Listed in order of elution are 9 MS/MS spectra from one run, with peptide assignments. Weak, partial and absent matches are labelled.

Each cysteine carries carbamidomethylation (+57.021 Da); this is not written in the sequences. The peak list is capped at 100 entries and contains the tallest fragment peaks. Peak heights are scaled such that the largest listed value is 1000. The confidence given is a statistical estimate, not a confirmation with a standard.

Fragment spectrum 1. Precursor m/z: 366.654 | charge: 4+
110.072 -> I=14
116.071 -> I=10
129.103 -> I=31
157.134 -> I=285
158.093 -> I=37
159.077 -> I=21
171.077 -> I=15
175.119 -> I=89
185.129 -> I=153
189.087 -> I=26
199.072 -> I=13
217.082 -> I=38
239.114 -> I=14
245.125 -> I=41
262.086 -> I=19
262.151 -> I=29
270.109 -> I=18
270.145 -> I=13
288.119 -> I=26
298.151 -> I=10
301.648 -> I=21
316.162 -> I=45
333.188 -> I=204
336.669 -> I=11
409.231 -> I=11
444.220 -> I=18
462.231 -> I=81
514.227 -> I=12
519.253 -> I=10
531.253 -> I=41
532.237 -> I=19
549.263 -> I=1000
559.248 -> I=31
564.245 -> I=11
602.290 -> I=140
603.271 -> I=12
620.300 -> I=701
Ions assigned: 129.103 y1-18; 262.086 b2; 110.072 H immonium; 564.245 y5
Likeliest peptide: TCVADESHAGCEK (60%)
Neutral mass: 1462.587 Da

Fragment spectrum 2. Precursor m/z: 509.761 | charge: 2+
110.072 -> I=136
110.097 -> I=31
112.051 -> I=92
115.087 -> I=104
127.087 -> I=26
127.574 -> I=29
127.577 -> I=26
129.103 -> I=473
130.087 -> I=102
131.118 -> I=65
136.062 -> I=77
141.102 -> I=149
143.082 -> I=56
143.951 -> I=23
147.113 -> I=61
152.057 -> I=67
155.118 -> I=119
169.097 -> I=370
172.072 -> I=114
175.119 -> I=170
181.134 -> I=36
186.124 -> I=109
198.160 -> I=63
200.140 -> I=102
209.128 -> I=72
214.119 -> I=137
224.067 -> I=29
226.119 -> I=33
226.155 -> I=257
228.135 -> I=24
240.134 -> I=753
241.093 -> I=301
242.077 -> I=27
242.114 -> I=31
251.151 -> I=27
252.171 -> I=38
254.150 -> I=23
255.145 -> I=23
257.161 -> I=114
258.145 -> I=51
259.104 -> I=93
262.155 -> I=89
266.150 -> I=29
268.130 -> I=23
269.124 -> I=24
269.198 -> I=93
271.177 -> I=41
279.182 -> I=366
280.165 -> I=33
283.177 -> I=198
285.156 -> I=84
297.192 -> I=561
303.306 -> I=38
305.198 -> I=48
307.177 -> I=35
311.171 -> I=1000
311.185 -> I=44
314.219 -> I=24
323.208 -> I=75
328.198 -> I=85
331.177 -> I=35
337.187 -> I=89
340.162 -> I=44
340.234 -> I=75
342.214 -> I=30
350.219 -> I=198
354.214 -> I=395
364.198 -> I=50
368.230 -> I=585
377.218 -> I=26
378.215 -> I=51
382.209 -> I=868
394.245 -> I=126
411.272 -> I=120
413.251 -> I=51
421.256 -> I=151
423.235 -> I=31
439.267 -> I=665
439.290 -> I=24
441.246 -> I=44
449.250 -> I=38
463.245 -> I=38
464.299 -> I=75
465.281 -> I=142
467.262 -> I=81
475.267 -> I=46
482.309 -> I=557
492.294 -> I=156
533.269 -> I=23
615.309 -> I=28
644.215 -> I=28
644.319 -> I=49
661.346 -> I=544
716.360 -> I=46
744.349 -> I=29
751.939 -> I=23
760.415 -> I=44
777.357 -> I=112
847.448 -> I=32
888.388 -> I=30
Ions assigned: 661.346 y5; 241.093 b3-18; 175.119 y1; 172.072 b2; 259.104 b3; 644.319 y5-17; 760.415 y6; 340.162 b4-18; 463.245 y3; 331.177 y5^2; 847.448 y7; 242.077 b3-17
Likeliest peptide: NGSVPTCKR (90%)
Modifications: only the fixed ones; Backbone bonds with an ion: 5 of 8; Neutral mass: 1017.507 Da; Stretches of unproven order: N1-G2, P5-T6, C7-K8

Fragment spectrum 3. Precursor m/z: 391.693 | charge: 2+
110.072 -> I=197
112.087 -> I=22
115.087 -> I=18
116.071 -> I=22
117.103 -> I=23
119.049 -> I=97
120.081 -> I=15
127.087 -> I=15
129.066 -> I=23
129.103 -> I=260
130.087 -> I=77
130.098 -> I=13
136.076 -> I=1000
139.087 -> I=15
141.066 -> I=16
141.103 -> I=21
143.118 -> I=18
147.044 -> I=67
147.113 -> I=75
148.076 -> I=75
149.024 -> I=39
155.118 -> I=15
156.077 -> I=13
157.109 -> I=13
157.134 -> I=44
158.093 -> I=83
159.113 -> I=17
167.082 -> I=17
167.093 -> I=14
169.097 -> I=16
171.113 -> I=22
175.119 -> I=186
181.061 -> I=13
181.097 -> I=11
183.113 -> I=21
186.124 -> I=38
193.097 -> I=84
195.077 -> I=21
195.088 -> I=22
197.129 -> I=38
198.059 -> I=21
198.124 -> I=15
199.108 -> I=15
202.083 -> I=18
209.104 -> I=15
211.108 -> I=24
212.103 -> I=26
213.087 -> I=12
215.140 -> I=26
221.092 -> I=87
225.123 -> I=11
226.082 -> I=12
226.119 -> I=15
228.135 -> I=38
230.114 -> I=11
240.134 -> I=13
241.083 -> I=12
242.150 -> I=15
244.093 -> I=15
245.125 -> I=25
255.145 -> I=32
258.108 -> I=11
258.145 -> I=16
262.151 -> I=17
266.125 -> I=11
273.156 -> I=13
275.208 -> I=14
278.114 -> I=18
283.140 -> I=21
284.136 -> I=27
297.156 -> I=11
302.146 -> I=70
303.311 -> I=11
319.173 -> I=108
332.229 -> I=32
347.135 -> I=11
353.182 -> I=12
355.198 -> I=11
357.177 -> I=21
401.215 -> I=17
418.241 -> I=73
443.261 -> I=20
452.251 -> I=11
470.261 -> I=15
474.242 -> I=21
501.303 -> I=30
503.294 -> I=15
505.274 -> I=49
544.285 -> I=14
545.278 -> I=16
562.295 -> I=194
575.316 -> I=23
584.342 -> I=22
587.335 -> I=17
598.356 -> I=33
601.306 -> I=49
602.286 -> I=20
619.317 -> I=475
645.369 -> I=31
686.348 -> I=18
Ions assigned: 136.076 Y immonium; 619.317 y7; 562.295 y6; 175.119 y1; 319.173 y3; 221.092 b2; 193.097 a2; 158.093 y1-17; 418.241 y4; 302.146 y3-17; 601.306 y7-18; 505.274 y5; 245.125 y2-17; 112.087 R-17 immonium; 602.286 y7-17; 202.083 internal-GGS; 278.114 b3; 262.151 y2; 401.215 y4-17; 544.285 y6-18; 157.109 y1-18; 347.135 b4-18
Likeliest peptide: YGGSVGSR (90%)
Modifications: none; Backbone bonds with an ion: 7 of 7; Neutral mass: 781.371 Da; Stretches of unproven order: none

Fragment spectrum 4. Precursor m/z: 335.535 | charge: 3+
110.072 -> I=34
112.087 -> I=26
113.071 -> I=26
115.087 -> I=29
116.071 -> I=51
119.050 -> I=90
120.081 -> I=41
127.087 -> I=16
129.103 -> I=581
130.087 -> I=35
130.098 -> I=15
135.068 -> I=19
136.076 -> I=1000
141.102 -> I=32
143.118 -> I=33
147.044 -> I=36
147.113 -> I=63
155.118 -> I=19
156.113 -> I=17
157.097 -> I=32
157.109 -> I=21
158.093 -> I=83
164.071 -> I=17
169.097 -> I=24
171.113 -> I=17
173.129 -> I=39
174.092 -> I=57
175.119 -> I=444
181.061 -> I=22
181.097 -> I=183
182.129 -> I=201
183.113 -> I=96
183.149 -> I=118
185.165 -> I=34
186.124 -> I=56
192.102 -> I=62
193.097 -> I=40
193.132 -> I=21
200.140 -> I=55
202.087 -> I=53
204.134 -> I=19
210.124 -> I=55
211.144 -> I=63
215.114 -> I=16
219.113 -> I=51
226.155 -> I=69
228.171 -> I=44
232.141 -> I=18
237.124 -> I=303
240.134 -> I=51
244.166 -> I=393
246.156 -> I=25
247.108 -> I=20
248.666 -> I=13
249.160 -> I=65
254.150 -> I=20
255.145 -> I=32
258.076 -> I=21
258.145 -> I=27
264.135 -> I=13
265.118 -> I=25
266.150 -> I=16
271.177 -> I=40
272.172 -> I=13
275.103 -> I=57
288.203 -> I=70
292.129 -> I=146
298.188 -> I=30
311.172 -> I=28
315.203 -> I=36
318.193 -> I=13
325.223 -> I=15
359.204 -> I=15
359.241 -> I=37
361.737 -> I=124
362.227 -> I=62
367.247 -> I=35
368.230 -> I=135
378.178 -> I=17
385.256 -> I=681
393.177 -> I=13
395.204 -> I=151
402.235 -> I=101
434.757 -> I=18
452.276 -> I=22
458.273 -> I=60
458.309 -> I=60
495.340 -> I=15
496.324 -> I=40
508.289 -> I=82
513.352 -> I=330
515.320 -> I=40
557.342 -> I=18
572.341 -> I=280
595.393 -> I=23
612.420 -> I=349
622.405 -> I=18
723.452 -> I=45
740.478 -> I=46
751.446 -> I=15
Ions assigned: 136.076 Y immonium; 385.256 y3; 175.119 y1; 612.420 y5; 513.352 y4; 237.124 a2; 292.129 internal-YQ; 368.230 y3-17; 183.149 internal-PI-28; 158.093 y1-17; 288.203 y2; 226.155 internal-KP; 211.144 internal-PI; 362.227 y6-17^2; 740.478 y6; 723.452 y6-17; 228.171 internal-VK; 271.177 y2-17; 496.324 y4-17; 367.247 y3-18; 112.087 R-17 immonium; 265.118 b2; 595.393 y5-17; 452.276 y7^2; 193.132 y3^2; 157.109 y1-18; 247.108 b2-18; 325.223 internal-VKP; 359.204 b6^2; 495.340 y4-18; 393.177 b3; 264.135 internal-YQ-28; 248.666 y4-17^2
Likeliest peptide: TYQVKPIR (99%)
Modifications: none; Backbone bonds with an ion: 7 of 7; Neutral mass: 1003.583 Da; Stretches of unproven order: none

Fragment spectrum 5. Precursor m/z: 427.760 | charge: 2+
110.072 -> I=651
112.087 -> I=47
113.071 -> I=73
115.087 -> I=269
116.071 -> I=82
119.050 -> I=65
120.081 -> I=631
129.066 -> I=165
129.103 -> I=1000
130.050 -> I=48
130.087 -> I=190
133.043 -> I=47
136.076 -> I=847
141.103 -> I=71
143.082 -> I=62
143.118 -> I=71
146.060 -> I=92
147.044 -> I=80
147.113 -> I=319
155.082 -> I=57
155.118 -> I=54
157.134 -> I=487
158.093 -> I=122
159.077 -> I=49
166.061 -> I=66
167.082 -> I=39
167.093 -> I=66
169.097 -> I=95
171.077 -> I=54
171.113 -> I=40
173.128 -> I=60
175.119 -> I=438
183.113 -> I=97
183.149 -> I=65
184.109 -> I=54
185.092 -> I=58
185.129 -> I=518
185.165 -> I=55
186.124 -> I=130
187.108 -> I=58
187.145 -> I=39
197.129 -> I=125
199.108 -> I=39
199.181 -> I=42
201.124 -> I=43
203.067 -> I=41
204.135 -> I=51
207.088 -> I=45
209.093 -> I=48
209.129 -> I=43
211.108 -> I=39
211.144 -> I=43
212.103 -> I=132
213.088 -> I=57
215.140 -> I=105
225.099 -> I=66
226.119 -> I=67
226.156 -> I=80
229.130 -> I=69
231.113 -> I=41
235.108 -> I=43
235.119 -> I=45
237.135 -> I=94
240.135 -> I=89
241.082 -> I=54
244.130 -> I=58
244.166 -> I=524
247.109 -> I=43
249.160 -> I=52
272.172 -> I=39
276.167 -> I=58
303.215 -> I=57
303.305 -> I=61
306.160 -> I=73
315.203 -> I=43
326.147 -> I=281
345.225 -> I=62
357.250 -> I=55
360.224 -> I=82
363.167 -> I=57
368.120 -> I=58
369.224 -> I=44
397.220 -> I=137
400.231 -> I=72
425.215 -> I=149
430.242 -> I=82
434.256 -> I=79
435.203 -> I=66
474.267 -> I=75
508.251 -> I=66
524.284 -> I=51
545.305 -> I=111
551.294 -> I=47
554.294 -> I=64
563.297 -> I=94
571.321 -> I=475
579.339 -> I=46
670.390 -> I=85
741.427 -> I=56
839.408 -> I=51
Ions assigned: 129.103 y1-18; 185.129 b2; 157.134 a2; 571.321 y5; 147.113 y1; 130.087 y1-17; 670.390 y6; 360.224 y3; 474.267 y4; 554.294 y5-17; 741.427 y7
Likeliest peptide: IAVPNNVK (99%)
Modifications: none; Backbone bonds with an ion: 6 of 7; Neutral mass: 853.505 Da; Stretches of unproven order: N6-V7

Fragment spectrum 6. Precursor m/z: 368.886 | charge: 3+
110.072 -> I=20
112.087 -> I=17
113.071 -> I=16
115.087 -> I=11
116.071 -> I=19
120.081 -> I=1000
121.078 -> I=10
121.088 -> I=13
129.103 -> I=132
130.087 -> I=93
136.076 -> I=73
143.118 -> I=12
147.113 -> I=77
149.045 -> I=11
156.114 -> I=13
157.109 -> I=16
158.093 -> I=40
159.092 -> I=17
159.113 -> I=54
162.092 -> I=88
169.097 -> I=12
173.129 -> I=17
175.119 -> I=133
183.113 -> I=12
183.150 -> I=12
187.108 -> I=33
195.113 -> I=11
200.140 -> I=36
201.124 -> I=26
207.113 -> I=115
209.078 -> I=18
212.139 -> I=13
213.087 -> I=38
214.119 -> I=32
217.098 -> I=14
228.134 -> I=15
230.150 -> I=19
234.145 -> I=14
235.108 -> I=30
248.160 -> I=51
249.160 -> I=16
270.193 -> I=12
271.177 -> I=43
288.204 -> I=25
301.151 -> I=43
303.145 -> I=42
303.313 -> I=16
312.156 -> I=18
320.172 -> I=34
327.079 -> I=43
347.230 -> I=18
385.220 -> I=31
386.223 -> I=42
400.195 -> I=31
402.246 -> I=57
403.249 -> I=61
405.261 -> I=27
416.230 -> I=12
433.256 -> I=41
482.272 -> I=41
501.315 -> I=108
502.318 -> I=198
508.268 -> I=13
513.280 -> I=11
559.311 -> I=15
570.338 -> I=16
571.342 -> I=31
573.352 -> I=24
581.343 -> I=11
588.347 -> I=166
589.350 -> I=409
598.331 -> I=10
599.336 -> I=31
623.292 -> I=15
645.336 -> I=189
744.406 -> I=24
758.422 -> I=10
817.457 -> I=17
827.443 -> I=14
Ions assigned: 129.103 y1-18; 130.087 y1-17; 147.113 y1; 136.076 Y immonium; 248.160 y2; 433.256 b3; 405.261 a3; 116.071 y2-17^2; 230.150 y2-18; 347.230 y3; 112.087 R-17 immonium; 249.160 a2; 559.311 y5; 416.230 b3-17; 758.422 b6
Likeliest peptide: LYRLPDVTK (90%)
Modifications: none; Backbone bonds with an ion: 5 of 8; Neutral mass: 1103.636 Da; Stretches of unproven order: L1-R3, P5-D6

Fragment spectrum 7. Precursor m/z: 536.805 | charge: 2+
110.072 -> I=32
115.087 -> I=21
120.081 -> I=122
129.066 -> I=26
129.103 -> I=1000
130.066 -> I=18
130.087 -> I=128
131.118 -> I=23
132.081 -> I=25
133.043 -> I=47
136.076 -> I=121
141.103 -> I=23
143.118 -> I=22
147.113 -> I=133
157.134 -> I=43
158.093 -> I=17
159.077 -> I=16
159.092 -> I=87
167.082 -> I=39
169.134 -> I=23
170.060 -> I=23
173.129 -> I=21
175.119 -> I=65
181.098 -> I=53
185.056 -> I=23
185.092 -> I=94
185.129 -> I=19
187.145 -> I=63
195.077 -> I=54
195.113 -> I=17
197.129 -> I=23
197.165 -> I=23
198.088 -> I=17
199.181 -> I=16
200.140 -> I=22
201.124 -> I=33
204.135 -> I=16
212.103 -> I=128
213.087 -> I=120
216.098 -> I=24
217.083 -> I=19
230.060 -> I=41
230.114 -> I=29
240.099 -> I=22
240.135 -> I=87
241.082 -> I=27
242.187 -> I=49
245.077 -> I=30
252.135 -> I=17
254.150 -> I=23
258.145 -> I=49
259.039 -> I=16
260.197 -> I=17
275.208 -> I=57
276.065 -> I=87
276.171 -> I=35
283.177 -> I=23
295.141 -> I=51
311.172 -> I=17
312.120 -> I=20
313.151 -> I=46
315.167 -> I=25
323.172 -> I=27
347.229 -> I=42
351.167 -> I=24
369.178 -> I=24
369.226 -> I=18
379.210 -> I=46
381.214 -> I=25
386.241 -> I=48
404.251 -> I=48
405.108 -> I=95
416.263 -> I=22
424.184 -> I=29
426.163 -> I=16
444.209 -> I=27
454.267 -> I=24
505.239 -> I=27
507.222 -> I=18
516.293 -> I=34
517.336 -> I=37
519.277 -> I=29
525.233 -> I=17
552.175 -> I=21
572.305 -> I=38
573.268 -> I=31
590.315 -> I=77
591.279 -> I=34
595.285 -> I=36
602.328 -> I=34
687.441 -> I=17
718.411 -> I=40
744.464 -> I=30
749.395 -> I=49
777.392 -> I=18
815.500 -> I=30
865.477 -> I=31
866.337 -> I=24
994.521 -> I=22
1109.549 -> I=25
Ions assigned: 129.103 y1-18; 147.113 y1; 130.087 y1-17; 242.187 y2-18; 347.229 y3; 517.336 y5; 595.285 b7-18; 744.464 y8; 815.500 y9; 230.114 a2; 241.082 b2-17; 240.099 b2-18; 312.120 b3-17; 687.441 y7; 260.197 y2; 426.163 b5-17
Likeliest peptide: QEAGGLGISIK (90%)
Modifications: none; Backbone bonds with an ion: 7 of 10; Neutral mass: 1071.595 Da; Stretches of unproven order: Q1-E2, G5-L6, G7-I8

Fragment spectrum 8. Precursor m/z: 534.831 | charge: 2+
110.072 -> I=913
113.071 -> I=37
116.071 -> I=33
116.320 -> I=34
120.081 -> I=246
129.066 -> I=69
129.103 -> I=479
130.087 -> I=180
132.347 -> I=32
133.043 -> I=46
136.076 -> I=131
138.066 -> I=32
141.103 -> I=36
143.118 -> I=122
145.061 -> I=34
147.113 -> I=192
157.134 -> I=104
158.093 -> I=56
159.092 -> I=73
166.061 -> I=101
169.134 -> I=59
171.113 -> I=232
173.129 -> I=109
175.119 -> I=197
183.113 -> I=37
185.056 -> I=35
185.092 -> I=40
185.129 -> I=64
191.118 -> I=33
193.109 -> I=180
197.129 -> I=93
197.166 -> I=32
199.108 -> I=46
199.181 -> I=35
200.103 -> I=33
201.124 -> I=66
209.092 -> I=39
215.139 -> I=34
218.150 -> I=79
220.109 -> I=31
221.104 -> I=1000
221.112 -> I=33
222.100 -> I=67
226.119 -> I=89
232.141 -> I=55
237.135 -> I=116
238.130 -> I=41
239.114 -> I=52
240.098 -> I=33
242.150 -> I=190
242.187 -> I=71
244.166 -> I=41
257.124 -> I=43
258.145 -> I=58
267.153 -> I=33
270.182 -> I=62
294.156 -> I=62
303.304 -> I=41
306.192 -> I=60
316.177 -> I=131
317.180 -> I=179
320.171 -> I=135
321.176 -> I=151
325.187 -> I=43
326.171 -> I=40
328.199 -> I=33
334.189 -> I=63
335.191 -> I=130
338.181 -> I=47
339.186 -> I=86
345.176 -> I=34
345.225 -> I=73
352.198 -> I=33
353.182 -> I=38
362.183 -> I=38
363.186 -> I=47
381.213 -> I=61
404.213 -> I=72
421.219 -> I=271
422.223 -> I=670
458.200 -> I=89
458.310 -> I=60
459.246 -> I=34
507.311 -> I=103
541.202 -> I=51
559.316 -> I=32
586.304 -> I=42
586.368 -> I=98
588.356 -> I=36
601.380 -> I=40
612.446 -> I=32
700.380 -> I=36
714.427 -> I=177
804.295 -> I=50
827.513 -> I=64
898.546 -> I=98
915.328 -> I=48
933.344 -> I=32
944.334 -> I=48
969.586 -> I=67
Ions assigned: 171.113 b2; 175.119 y1; 242.150 b3; 714.427 y6; 143.118 a2; 898.546 y8; 586.368 y5; 345.225 y3; 969.586 y9; 827.513 y7; 458.310 y4; 158.093 y1-17; 232.141 y2; 328.199 y3-17
Likeliest peptide: VAAIQQILGR (90%)
Modifications: none; Backbone bonds with an ion: 9 of 9; Neutral mass: 1067.647 Da; Stretches of unproven order: none

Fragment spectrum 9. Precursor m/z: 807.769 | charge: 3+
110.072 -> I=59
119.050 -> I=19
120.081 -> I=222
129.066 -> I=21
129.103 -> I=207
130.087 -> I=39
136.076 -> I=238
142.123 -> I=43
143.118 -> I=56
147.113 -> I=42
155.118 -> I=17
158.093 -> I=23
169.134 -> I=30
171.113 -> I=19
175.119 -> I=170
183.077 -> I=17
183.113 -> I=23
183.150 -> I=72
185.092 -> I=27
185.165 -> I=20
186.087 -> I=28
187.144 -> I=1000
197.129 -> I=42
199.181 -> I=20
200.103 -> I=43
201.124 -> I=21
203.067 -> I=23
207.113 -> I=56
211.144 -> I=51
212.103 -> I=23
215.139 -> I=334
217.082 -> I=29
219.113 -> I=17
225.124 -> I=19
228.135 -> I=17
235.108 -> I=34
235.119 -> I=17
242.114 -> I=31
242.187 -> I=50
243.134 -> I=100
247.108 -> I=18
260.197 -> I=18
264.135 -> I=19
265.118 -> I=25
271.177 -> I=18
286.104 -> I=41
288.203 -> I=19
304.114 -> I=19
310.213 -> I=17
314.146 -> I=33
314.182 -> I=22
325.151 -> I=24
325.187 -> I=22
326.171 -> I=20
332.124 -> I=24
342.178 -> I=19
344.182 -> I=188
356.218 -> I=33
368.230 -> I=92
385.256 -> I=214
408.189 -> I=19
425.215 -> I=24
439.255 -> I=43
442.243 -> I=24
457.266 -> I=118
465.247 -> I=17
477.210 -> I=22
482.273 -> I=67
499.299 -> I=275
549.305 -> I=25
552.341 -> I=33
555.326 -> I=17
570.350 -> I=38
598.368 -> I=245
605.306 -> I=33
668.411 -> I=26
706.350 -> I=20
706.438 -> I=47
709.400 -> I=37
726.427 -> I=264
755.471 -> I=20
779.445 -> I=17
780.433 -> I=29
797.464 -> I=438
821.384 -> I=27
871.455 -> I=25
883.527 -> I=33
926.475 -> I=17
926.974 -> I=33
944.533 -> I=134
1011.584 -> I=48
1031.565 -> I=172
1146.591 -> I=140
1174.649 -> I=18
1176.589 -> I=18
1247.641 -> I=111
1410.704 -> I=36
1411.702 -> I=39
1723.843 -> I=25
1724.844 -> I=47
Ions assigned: 187.144 a2; 797.464 y7; 215.139 b2; 499.299 y4; 726.427 y6; 598.368 y5; 136.076 Y immonium; 120.081 F immonium; 385.256 y3; 344.182 b3; 1031.565 y9; 175.119 y1; 1146.591 y10; 944.533 y8; 457.266 b4; 1247.641 y11; 243.134 internal-IE; 368.230 y3-17; 183.150 internal-PL-28; 482.273 y4-17; 207.113 internal-SF-28; 211.144 internal-PL; 242.187 internal-LK; 1011.584 b9; 1724.844 y15+i; 439.255 b4-18; 200.103 internal-AQ; 197.129 b2-18; 286.104 internal-TDS-18; 1411.702 y12+i; 570.350 b5; 709.400 y6-17; 1410.704 y12; 235.108 internal-SF; 926.974 y16^2+i; 356.218 internal-IEL; 552.341 b5-18; 314.146 internal-GQQ; 883.527 b8; 780.433 y7-17; 217.082 internal-TD; 186.087 internal-GQ; 265.118 internal-YT; 1723.843 y15; 442.243 internal-KGQQ; 212.103 internal-NP; 203.067 internal-DS; 158.093 y1-17; 477.210 internal-GQQY; 325.187 internal-NPL; 314.182 internal-KGQ; 755.471 b7; 326.171 b3-18; 304.114 internal-TDS; 225.124 internal-IE-18; 288.203 y2; 342.178 internal-QVN; 247.108 internal-YT-18; 1174.649 b10; 271.177 y2-17; 219.113 internal-FA; 228.135 internal-QV; 926.475 y16^2
Likeliest peptide: TIELLKGQQYTDSFAQVNPLR (99%)
Modifications: none; Backbone bonds with an ion: 19 of 20; Neutral mass: 2420.285 Da; Stretches of unproven order: T1-I2

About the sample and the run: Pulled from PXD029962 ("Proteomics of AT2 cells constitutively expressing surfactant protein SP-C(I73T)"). The origin of the sample is Mus musculus. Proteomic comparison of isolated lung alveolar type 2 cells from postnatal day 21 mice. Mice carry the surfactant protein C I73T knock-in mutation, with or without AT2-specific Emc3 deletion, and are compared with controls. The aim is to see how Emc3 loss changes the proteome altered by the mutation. Sample details: strain: C57BL/6J; material: isolated lung alveolar type 2 cells; genotype: Sftpc I73T knock-in (I73T/CreERT). Proteins were digested with trypsin. Acquisition details: instrument Q Exactive HF, fragmentation HCD.